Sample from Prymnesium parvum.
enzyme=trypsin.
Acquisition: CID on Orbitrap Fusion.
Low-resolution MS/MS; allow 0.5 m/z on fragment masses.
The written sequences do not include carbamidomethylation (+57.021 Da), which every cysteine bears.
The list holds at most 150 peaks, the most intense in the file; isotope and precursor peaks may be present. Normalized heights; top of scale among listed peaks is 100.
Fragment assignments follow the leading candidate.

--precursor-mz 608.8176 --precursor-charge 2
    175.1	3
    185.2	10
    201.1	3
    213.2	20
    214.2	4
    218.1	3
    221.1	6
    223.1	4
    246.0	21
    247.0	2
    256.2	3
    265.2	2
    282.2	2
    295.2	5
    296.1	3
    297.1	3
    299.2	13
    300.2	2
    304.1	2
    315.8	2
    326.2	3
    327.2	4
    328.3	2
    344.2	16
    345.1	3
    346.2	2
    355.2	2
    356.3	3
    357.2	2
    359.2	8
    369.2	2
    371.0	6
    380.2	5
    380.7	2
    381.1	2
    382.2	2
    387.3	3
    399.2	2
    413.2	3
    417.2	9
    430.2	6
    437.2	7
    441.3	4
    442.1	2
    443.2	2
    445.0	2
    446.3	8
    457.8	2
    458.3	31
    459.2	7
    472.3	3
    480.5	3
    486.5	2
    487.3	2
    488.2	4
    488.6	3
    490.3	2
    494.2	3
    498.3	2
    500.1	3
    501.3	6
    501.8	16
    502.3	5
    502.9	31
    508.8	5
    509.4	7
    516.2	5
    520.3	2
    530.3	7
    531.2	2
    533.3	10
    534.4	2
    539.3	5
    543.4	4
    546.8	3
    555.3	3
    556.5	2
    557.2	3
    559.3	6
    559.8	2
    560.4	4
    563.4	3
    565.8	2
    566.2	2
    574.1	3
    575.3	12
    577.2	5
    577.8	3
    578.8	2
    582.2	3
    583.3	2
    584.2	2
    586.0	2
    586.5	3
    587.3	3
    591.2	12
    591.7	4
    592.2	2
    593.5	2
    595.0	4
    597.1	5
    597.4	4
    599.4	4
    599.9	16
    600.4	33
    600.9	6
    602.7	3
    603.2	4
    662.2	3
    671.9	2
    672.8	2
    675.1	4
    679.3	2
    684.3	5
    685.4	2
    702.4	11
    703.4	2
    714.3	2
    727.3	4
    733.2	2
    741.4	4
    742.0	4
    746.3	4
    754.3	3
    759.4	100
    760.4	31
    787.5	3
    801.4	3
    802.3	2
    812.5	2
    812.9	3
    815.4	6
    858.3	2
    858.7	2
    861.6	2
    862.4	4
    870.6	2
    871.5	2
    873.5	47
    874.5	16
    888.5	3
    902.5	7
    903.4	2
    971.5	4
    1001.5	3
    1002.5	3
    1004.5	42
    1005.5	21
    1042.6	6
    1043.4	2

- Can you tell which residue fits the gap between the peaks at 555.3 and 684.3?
  The spacing comes out at 129.0. That corresponds to glutamate (E), residue mass 129.0.

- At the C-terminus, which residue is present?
  Arginine [R].

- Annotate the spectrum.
  175.1 y(1), 246.0 y(2), 359.2 y(3), 446.3 y(4), 533.3 y(5), 759.4 y(7), 873.5 y(8), 1004.5 y(9), 502.9 y(9)^2, 213.2 b(2), 344.2 b(3), 458.3 b(4), 555.3 b(5), 684.3 b(6), 971.5 b(9), 1042.6 b(10), 741.4 y(7)-H2O, 326.2 b(3)-H2O, 441.3 b(4)-NH3, 185.2 a(2), 599.9 parent-H2O^2, 459.2 b(4) iso1, 534.4 y(5) iso1, 685.4 b(6) iso1, 760.4 y(7) iso1, 874.5 y(8) iso1, 1005.5 y(9) iso1, 1043.4 b(10) iso1

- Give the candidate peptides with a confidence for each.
  VLMNPESSLAR
P(correct): 99%

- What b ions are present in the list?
  b2, b3, b4, b5, b6, b9 and b10.

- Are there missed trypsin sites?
  No missed sites.

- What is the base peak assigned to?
  The ion observed at m/z 759.4 is y(7). It represents the last 7 residues (PESSLAR), charge 1+.

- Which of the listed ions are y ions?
  y1, y2, y3, y4, y5, y7, y8 and y9.